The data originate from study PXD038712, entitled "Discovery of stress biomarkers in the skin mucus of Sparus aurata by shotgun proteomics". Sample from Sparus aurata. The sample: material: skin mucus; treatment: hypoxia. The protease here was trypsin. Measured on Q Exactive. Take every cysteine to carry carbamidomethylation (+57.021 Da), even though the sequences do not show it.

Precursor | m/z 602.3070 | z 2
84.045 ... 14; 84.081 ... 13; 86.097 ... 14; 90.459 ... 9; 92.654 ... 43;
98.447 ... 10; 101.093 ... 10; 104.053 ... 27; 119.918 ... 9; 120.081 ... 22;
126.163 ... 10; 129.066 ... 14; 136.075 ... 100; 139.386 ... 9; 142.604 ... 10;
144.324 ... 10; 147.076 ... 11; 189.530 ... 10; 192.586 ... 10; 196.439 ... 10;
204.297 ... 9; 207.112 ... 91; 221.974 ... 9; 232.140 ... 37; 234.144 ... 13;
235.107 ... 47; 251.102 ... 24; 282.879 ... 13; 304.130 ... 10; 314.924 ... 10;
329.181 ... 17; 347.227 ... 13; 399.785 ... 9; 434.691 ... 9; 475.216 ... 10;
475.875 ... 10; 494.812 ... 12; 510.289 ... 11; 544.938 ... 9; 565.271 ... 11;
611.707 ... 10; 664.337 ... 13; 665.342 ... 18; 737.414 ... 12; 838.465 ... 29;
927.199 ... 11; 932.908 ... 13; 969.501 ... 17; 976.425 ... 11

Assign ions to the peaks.
234.144: y2
347.227: y3
510.289: y4
737.414: y6
838.465: y7
969.501: y8
235.107: b2
207.112: a2
329.181: TNL internal
84.081: K-NH3 immonium
86.097: L/I immonium
104.053: M immonium
136.075: Y immonium

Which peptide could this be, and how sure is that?
AYMTNLYLSK
Probability correct: 0.99

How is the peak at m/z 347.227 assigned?
m/z: 347.227 | Ion: y3 | Description: the last 3 residues (LSK), charge 1+

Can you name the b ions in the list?
b2.

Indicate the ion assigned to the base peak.
m/z: 136.075 | Ion: Y immonium | Description: the immonium ion of tyrosine

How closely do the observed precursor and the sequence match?
The theoretical value, m/z 602.3075, yields a relative error of -0.9 ppm.